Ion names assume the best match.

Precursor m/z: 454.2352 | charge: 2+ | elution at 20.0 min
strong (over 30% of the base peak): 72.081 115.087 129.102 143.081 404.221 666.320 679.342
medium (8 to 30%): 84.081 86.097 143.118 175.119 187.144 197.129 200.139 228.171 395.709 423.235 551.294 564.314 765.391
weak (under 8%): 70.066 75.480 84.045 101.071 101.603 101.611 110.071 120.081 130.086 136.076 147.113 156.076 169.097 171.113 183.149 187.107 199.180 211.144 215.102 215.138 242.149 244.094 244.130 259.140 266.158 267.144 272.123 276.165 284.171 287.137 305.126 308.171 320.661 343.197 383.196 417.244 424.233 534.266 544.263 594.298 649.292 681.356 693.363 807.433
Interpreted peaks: 175.12 [y1] | 276.17 [y2] | 423.24 [y3] | 551.29 [y4] | 666.32 [y5] | 765.39 [y6] | 383.20 [y6(2+)] | 143.08 [b2] | 242.15 [b3] | 259.14 [y2-NH3] | 534.27 [y4-NH3] | 267.14 [y4-H2O(2+)] | 649.29 [y5-NH3] | 115.09 [a2] | 143.12 [int(AV-CO)] | 171.11 [int(AV)] | 187.11 [int(VD-CO)] | 215.10 [int(VD)] | 244.09 [int(DQ)] | 72.08 [Imm-V] | 84.05 [Imm-Q-NH3] | 101.07 [Imm-Q] | 120.08 [Imm-F]
Matches:
  AAVDQFTR - very strong
Modified residues: none
Theoretical neutral mass: 906.4559 Da
Error: -0.1 ppm
Intensity explained: 50%
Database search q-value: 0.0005
Protein's organism: Psylliodes chrysocephalus
Precursor neutral mass: 906.456 Da
Further peaks fit a co-eluting peptide: VKDFLER/2 at m/z 453.76, with 228.17 [b2] | 343.20 [b3] | 417.24 [y3] | 564.31 [y4] | 679.34 [y5] | 807.43 [y6]

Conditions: The biological source of the sample is Psylliodes chrysocephalus. Recorded for this sample: material: whole body, adult females (pool of 4). The digesting enzyme was trypsin. Measured on Q Exactive (HCD).